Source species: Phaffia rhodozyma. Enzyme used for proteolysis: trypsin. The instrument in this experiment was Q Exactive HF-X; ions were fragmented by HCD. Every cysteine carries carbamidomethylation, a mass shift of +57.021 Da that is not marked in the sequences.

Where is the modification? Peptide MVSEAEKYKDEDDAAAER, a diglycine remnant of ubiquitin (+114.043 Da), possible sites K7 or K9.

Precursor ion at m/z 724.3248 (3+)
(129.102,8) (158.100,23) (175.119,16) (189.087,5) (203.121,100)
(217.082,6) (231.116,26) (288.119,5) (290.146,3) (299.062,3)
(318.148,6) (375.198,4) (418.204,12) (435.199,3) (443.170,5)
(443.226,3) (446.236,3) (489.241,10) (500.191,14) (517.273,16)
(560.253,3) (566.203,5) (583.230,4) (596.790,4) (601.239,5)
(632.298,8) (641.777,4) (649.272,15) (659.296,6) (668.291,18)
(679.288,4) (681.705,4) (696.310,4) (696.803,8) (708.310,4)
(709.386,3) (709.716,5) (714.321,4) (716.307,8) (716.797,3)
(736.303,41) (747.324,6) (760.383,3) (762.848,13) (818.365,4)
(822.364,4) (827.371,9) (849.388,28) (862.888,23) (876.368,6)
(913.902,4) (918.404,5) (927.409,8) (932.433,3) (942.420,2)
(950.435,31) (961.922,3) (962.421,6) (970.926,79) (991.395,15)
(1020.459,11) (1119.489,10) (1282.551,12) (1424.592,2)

Localization to K7 is in line with y11++ at 641.777, y10+ at 1119.489 and y11+ at 1282.551; localization to K9 is not. The position is K7, as in MVSEAEK(+114.04)YKDEDDAAAER.

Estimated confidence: 99%
Labelled peaks: 175.119 = y1+ | 189.087 = int(SE-CO) | 203.121 = a2+ | 217.082 = int(SE) | 231.116 = b2+ | 288.119 = int(SEA) | 318.148 = b3+ | 375.198 = y3+ | 443.226 = int(AEK(+114.04)) | 446.236 = y4+ | 517.273 = y5+ | 560.253 = y10++ | 632.298 = y6+ | 641.777 = y11++ | 747.324 = y7+ | 762.848 = y12++ | 818.365 = y13-H2O++ | 827.371 = y13++ | 862.888 = y14++ | 876.368 = y8+ | 918.404 = y15-H2O++ | 927.409 = y15++ | 961.922 = y16-H2O++ | 962.421 = y16-NH3++ | 970.926 = y16++ | 991.395 = y9+ | 1020.459 = y17++ | 1119.489 = y10+ | 1282.551 = y11+